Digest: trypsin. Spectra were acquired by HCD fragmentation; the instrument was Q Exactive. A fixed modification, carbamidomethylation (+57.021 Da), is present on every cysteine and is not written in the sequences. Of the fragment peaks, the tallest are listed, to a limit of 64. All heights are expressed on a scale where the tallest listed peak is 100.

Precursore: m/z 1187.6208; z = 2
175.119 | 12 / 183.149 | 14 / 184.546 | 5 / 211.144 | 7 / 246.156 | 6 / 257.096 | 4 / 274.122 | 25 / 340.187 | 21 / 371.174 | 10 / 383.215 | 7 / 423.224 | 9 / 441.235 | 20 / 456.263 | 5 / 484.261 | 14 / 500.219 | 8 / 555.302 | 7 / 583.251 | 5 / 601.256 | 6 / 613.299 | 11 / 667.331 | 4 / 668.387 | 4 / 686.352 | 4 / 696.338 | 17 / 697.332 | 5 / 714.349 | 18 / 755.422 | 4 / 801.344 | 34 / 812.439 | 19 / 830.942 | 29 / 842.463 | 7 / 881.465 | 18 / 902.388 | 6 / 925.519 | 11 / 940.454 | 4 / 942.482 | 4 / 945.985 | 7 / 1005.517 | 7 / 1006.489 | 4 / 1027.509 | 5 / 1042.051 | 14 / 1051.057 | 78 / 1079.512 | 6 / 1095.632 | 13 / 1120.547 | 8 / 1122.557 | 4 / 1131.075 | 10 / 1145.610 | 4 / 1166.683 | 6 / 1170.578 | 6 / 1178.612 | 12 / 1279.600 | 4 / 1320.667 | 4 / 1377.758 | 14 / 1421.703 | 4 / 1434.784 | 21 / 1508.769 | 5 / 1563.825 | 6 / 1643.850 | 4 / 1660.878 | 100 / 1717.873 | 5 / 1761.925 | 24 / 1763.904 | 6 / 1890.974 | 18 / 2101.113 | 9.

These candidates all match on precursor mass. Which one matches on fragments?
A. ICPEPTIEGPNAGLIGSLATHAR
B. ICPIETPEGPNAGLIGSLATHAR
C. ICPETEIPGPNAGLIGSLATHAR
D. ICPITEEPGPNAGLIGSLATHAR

B fits best. Matched b and y fragment ions: 23 for A, 28 for B, 23 for C and 25 for D.

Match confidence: near certain
What each peak is: y(1) 175.12; int. PI-CO 183.15; int. PI 211.14; y(2) 246.16; b(2) 274.12; int. PIE 340.19; b(3) 371.17; y(3) 383.22; int. PIET 441.24; a(4) 456.26; b(4) 484.26; int. CPIE 500.22; y(5) 555.30; b(5) 613.30; int. PIETPE 667.33; y(6) 668.39; a(6) 686.35; b(6)-H2O 696.34; b(6) 714.35; y(7) 755.42; y(8) 812.44; y(17)²⁺ 830.94; y(18)²⁺ 881.47; y(9) 925.52; b(8) 940.45; y(19)²⁺ 945.99; y(21)-H2O²⁺ 1042.05; y(21)²⁺ 1051.06; y(11) 1095.63; y(22)-NH3²⁺ 1122.56; y(22)²⁺ 1131.08; prec-H2O²⁺ 1178.61; b(12) 1279.60; y(14) 1377.76; y(15) 1434.78; y(16) 1563.83; y(17)-NH3 1643.85; y(17) 1660.88; y(18) 1761.93; b(19) 1890.97; y(21) 2101.11